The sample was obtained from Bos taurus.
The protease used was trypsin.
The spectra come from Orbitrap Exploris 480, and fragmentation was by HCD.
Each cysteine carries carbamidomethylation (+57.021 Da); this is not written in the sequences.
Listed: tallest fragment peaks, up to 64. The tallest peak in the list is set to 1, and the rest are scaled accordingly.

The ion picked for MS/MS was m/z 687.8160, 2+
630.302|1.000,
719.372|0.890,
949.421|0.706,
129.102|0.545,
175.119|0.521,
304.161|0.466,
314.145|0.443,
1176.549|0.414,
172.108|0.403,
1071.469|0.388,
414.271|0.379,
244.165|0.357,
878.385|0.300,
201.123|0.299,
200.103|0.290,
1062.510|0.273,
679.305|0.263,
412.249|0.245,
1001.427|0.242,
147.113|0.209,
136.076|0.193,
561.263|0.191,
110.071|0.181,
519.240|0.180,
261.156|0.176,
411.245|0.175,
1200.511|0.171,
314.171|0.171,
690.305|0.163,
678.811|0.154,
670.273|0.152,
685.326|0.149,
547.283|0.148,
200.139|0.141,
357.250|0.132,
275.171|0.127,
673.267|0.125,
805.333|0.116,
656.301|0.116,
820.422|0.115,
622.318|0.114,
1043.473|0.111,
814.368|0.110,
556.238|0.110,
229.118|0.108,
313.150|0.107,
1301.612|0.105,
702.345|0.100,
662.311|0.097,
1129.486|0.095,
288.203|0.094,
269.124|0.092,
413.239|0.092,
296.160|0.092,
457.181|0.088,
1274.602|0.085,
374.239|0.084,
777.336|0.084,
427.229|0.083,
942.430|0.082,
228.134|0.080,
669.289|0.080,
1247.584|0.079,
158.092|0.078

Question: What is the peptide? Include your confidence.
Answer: DLQGRDEAGEER
Match confidence: 99%

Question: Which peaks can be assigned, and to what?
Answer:
630.302  y11++
175.119  y1+
304.161  y2+
1071.469  b10+
201.123  a2+
679.305  precursor-NH3++
1001.427  y9-NH3+
561.263  y5+
1200.511  b11+
690.305  y6+
678.811  precursor-H2O++
685.326  b6+
805.333  y7+
1043.473  a10+
814.368  b7+
229.118  b2+
1129.486  y10-NH3+
942.430  b9+
158.092  y1-NH3+